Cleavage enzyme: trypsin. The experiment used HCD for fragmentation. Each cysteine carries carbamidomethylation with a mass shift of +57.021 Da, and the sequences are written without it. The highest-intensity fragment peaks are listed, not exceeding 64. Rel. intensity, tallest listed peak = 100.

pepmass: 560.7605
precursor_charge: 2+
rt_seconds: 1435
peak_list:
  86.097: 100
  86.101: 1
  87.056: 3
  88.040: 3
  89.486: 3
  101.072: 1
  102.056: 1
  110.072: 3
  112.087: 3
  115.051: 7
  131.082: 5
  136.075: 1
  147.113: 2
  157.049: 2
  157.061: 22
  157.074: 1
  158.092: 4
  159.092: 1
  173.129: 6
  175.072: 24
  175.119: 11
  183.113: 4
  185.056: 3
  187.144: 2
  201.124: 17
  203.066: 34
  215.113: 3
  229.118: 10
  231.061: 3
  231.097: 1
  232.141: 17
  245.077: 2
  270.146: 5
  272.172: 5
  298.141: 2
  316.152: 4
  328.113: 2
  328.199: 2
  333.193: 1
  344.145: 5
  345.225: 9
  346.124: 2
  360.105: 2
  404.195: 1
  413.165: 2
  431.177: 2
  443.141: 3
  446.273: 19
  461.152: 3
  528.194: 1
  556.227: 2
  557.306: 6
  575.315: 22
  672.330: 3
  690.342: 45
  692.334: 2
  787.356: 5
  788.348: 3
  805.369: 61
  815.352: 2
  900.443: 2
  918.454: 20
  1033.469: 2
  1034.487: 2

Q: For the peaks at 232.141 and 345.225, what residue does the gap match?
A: The step is 113.084; leucine or isoleucine (L/I) has residue mass 113.084 and matches it.

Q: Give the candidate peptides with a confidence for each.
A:
  SDLDDETIGR: 99%

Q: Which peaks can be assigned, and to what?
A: 175.119 y1 +R, 232.141 y2 +G, 345.225 y3 +I, 446.273 y4 +T, 575.315 y5 +E, 690.342 y6 +D, 805.369 y7 +D, 918.454 y8 +L, 203.066 b2 +SD, 316.152 b3 +L, 431.177 b4 +D, 158.092 y1-NH3, 215.113 y2-NH3, 328.199 y3-NH3, 557.306 y5-H2O, 672.330 y6-H2O, 787.356 y7-H2O, 788.348 y7-NH3, 900.443 y8-H2O, 185.056 b2-H2O, 298.141 b3-H2O, 413.165 b4-H2O, 528.194 b5-H2O, 175.072 a2, 201.124 internal DL-CO, 229.118 internal DL, 231.061 internal DD, 231.097 internal ET, 245.077 internal DE, 328.113 internal DET-H2O, 344.145 internal DLD, 346.124 internal DET, 360.105 internal DDE, 461.152 internal DDET, 86.097 imm L/I, 88.040 imm D, 102.056 imm E, 112.087 imm R-NH3